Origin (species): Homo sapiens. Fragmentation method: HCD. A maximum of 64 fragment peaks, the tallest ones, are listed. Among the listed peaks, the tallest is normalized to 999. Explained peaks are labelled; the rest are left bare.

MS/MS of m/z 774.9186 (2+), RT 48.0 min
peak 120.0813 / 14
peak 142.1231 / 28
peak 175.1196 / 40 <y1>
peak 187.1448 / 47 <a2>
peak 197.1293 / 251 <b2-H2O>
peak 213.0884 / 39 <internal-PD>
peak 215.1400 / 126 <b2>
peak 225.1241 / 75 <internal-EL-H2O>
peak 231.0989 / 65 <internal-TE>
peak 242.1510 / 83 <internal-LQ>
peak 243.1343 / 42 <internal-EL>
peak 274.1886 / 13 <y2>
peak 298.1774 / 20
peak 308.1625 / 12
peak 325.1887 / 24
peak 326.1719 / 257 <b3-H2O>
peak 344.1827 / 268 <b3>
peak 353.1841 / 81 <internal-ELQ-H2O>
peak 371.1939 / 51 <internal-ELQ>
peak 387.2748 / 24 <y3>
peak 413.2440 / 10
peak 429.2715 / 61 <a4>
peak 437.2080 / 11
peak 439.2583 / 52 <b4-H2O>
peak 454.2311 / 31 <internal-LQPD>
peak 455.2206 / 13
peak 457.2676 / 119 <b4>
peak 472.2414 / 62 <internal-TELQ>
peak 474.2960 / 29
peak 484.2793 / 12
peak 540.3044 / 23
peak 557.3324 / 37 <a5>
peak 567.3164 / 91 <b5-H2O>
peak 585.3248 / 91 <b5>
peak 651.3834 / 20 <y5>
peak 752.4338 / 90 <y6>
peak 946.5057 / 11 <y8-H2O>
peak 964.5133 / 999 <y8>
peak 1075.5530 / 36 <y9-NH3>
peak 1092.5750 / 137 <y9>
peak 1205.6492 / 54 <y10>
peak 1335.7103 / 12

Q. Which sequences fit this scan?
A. LTELQPDTTYIVR
Conf.: confident

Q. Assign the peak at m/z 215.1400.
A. The ion at m/z 215.1400 is b2, corresponding to the first 2 residues (LT), charge 1+.

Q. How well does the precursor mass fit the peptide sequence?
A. From the calculated m/z, 774.9170, an error of +2.0 ppm follows.

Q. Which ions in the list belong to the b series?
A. b2, b3, b4 and b5.

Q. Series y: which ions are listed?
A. y1, y2, y3, y5, y6, y8, y9 and y10.